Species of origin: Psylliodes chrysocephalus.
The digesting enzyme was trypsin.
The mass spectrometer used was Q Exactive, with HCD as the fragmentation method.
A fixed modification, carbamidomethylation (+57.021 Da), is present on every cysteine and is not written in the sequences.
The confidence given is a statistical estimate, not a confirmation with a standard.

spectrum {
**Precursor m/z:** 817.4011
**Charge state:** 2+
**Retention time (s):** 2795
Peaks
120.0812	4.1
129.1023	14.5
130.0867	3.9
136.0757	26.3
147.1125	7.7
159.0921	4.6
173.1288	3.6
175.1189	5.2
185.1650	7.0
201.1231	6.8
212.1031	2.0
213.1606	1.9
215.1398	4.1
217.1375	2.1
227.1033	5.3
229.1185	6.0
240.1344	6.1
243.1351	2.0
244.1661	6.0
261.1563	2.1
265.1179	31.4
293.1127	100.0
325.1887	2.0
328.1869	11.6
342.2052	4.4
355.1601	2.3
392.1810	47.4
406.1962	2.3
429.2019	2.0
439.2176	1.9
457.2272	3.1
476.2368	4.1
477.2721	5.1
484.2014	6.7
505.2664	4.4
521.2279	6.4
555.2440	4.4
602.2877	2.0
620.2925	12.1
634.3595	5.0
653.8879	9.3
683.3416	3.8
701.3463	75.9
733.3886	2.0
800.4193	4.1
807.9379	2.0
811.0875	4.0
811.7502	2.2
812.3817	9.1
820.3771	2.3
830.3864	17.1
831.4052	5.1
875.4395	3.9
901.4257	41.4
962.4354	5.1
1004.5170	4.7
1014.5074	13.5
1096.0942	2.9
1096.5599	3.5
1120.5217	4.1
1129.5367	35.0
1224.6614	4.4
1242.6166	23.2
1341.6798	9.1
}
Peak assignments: 293.1127 = b2, 701.3463 = y7, 392.1810 = b3, 901.4257 = y9, 1129.5367 = y11, 265.1179 = a2, 136.0757 = Imm-Y, 1242.6166 = y12, 830.3864 = y8, 129.1023 = y1-H2O, 1014.5074 = y10, 620.2925 = b5, 328.1869 = internal VID, 812.3817 = y8-H2O, 1341.6798 = y13, 147.1125 = y1, 185.1650 = internal VI-CO, 201.1231 = y2-NH3, 484.2014 = internal PGAEE, 229.1185 = internal EV, 227.1033 = internal EP, 477.2721 = a4, 555.2440 = internal PGAEEA, 505.2664 = b4, 476.2368 = y4, 130.0867 = y1-NH3, 683.3416 = y7-H2O, 457.2272 = internal EVID, 355.1601 = internal AEPG, 602.2877 = b5-H2O, 213.1606 = internal VI
Peptide: YEVIDIAEPGAEEAK, probability 99%
Precursor mass error: -0.4 ppm | Explained intensity: 81% | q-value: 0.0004 | Species: Psylliodes chrysocephalus